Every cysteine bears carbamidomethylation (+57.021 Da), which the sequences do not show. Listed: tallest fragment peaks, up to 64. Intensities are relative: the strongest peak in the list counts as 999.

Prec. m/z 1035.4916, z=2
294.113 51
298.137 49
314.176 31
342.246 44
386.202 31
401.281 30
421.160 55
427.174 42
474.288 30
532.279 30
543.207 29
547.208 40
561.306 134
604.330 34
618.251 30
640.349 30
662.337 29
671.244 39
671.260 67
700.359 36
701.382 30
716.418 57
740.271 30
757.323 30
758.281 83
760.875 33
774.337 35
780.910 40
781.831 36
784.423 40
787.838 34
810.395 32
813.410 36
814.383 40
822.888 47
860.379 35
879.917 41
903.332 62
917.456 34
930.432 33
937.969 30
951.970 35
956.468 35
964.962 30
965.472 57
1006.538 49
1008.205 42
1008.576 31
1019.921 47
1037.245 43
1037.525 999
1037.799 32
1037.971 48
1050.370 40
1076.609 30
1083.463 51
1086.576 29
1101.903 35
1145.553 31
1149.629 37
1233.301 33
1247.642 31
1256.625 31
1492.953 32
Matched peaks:
561.31	y5
1149.63	y10
700.36	y12²⁺
879.92	y15²⁺
964.96	y17²⁺
427.17	b4
671.26	b6
758.28	b7
1050.37	b9
813.41	y14-H2O²⁺
956.47	y17-NH3²⁺
740.27	b7-H2O
903.33	b8-H2O
965.47	y17²⁺ isotope
Peptide matches:
1. (+26.02)-DGIDDESYEAIFKPVMSK	40%
2. something else	60%
Precursor neutral mass: 2068.969 Da

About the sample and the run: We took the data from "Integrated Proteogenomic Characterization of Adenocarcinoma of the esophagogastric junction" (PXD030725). Species of origin: Homo sapiens. Experimental condition: material: esophagogastric junction tissue. Proteolytic enzyme: trypsin. Acquired on autoflex.